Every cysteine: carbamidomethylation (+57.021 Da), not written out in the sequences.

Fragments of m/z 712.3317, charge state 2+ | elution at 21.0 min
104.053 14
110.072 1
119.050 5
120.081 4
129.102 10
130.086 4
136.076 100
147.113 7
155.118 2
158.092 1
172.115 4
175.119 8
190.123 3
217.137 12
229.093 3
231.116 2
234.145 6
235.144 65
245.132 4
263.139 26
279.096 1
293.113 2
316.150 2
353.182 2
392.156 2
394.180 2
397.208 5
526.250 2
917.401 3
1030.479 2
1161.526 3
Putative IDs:
#1 YVMLNNYEYSK (prob. 0.99)
PTMs: none | Molecular formula: C65H94N14O20S | Theoretical neutral mass: 1422.6490 Da | Error: -0.1 ppm | Share of listed intensity explained: 85% | Bond coverage: 7 of 10 | Observed mass: 1422.649 Da | Order not fixed by the main ion series: Y1-V2, N5-Y7
Ions assigned:
| m/z | ion |
|---|---|
| 136.076 | Imm-Y |
| 235.144 | a2 |
| 263.139 | b2 |
| 104.053 | Imm-M |
| 129.102 | y1-18 |
| 147.113 | y1 |
| 234.145 | y2 |
| 397.208 | y3 |
| 130.086 | y1-17 |
| 245.132 | b2-18 |
| 229.093 | internal NN |
| 917.401 | y7 |
| 1161.526 | y9 |
| 526.250 | y4 |
| 293.113 | internal YE |
| 394.180 | b3 |
| 231.116 | internal VM |
| 1030.479 | y8 |
| 392.156 | internal NNY |

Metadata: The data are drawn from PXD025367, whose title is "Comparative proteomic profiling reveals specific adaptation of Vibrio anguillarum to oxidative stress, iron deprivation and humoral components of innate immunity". The sample under study is from Vibrio anguillarum. Cleavage enzyme: trypsin. Instrument: Q Exactive, HCD.